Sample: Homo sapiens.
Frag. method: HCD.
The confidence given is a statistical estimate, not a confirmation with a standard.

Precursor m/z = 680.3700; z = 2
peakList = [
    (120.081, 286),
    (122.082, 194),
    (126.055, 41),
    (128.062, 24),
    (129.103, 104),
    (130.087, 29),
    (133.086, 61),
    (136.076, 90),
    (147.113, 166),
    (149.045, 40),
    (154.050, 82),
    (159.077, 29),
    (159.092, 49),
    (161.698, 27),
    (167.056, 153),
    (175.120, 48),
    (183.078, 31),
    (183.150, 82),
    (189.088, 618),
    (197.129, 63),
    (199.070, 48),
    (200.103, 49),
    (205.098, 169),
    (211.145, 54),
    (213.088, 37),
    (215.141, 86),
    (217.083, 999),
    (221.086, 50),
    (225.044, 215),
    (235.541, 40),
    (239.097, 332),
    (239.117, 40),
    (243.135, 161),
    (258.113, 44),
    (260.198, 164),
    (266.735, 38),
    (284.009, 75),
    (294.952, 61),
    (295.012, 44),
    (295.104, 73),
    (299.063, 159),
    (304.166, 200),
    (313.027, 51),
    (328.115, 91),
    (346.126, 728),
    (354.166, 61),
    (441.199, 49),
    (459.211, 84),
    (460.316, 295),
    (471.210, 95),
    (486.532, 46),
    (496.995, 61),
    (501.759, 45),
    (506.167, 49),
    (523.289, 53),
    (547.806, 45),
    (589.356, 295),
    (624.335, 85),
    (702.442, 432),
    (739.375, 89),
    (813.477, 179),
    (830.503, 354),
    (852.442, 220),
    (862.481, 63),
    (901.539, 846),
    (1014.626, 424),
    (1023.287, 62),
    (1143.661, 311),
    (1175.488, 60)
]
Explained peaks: 129.10 -> y1-18, 130.09 -> y1-17, 147.11 -> y1, 189.09 -> a2, 199.07 -> b2-18, 200.10 -> AQ internal, 215.14 -> EL-28 internal, 217.08 -> b2, 243.14 -> EL internal, 260.20 -> y2, 328.12 -> b3-18, 346.13 -> b3, 441.20 -> b4-18, 459.21 -> b4, 460.32 -> y4, 589.36 -> y5, 702.44 -> y6, 813.48 -> y7-17, 830.50 -> y7, 901.54 -> y8, 1014.63 -> y9, 1143.66 -> y10
Assignment: SEELAQLESILK
Certainty: probable, 90%
Modified residues: none
Share of listed intensity explained: 62%
Bond coverage: 9 of 11
Measured neutral mass: 1358.725 Da